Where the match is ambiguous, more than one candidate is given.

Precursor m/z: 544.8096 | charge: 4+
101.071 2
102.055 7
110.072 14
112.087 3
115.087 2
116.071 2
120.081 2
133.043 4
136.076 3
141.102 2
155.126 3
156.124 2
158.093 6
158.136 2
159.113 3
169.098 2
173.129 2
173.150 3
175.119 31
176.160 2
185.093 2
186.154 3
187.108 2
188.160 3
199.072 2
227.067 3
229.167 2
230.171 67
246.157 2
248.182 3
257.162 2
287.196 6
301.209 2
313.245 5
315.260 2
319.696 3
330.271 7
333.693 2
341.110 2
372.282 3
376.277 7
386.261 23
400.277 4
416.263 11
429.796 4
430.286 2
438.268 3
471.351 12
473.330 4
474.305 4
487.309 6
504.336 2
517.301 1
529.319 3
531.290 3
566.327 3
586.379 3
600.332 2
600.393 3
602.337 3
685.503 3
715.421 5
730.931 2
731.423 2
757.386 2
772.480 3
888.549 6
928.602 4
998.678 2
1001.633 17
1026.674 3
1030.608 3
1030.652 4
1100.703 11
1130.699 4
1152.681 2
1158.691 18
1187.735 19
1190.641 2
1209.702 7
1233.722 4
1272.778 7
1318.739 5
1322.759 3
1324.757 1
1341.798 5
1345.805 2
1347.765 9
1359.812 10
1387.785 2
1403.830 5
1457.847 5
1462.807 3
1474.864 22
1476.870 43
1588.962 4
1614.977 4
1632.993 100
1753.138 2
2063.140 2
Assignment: LK[TMT6plex]EDNC[Carbamidomethyl]SVLK[TMT6plex]DQLR, confident, 99%
Mods: a TMT 6/10/11-plex tag on K2, carbamidomethylation on C6 and a TMT 6/10/11-plex tag on K10
Formula: C87[13C]8H164N24[15N]2O29S
Bonds covered: 12 of 13
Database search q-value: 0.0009
Protein: Golgin subfamily B member 1 (GOLGB1, Q14789)
Location: 2228-2241
Residues the ladder does not order: Q12-L13
Matched peaks: whole tag at 230.17, y1+ at 175.12, y8+ at 1187.74, y6+ at 1001.63, b2+ at 471.35, y7+ at 1100.70, y3+ at 416.26, y9+ at 1347.77, imm E at 102.06, y1-NH3+ at 158.09, y5+ at 888.55, b4+ at 715.42, imm C(cam) at 133.04, imm R-NH3 at 112.09, b3+ at 600.39, y4+ at 531.29, imm Q at 101.07, y13+ at 2063.14

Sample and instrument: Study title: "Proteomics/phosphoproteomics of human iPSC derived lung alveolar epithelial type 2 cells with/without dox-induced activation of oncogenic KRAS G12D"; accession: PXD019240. The sample derives from Homo sapiens. The proteins had been digested by trypsin. MS instrument: Q Exactive HF-X. Multiply charged fragments may be listed at their singly charged m/z, since the data were charge-deconvoluted.